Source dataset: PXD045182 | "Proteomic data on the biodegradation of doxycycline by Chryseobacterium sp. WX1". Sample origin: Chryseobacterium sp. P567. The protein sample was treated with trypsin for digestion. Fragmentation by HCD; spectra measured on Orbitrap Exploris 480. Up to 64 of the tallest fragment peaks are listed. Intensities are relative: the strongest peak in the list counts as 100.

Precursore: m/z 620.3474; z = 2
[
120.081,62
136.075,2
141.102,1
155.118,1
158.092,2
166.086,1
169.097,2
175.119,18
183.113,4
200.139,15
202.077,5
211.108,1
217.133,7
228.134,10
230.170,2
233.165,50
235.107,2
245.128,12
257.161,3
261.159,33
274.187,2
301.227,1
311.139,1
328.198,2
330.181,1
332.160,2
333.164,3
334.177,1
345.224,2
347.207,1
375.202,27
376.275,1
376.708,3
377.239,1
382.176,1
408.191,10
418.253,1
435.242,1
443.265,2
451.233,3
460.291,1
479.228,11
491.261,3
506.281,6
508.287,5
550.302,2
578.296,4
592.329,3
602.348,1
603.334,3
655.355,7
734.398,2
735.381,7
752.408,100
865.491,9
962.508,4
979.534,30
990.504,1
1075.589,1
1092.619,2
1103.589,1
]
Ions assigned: 120.081 is imm F; 136.075 is imm Y; 158.092 is y1-NH3; 175.119 is y1; 200.139 is internal-LN-CO; 217.133 is internal-PF-CO; 228.134 is internal-LN; 233.165 is a2; 235.107 is internal-YA; 245.128 is internal-PF; 257.161 is y2-NH3; 261.159 is b2; 274.187 is y2; 311.139 is internal-FY; 328.198 is y3-NH3; 334.177 is internal-YAV; 345.224 is y3; 347.207 is a3; 375.202 is b3; 376.708 is y6++; 382.176 is internal-FYA; 408.191 is internal-PFY; 479.228 is internal-PFYA; 491.261 is y4-NH3; 508.287 is y4; 578.296 is internal-PFYAV; 655.355 is y5; 735.381 is y6-NH3; 752.408 is y6; 865.491 is y7; 962.508 is y8-NH3; 979.534 is y8; 1075.589 is y9-NH3; 1092.619 is y9
Peptide: FLNIPFYAVR (confident)
PTMs: none
Calculated monoisotopic mass: 1238.6812 Da
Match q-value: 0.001
Precursor neutral mass: 1238.680 Da